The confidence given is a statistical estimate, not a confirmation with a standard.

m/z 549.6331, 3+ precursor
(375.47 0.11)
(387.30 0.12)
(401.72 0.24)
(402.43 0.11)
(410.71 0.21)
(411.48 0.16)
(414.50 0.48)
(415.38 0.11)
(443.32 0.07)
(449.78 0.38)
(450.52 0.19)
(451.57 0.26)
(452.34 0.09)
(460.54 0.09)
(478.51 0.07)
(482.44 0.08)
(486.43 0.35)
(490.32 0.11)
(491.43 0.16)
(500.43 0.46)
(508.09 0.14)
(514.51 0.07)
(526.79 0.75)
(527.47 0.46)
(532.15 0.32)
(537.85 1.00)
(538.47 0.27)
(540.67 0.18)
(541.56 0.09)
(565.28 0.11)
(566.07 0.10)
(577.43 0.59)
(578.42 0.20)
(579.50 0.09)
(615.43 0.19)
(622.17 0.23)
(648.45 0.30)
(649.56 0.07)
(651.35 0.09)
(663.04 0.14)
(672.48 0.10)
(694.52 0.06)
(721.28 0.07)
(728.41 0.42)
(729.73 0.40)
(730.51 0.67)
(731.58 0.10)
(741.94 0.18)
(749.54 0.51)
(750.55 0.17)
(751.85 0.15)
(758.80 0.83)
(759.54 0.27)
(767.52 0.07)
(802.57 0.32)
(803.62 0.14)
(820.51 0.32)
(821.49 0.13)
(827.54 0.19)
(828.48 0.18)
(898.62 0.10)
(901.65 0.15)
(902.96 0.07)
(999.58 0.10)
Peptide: IGDTIDIVATASETLK [0.99]
Mods: none | Chemical formula: C71H123N17O27 | Monoisotopic mass: 1645.8774 Da | Cleavages seen: 10 of 15 | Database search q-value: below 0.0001 | Measured neutral mass: 1645.877 Da | Residues the ladder does not order: G2-T4, I5-D6, E13-T14, L15-K16
Peak labels:
490.32,y4
577.43,y5
648.45,y6
749.54,y7
375.47,y7 2+
820.51,y8
460.54,y9 2+
767.52,y15 2+
387.30,b4
615.43,b6
728.41,b7
827.54,b8
414.50,b8 2+
898.62,b9
449.78,b9 2+
999.58,b10
694.52,b14 2+
482.44,b5-H2O
491.43,b10-H2O 2+
741.94,b15-H2O 2+
500.43,b10 2+ or b5
578.42,y5 isotope
649.56,y6 isotope
750.55,y7 isotope
821.49,y8 isotope

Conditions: The study covers Bathymodiolus thermophilus and Bathymodiolus azoricus. Sample details: material: gill tissue. Digestion of the proteins employed trypsin. The fragment scans are low resolution (about ±0.5 m/z).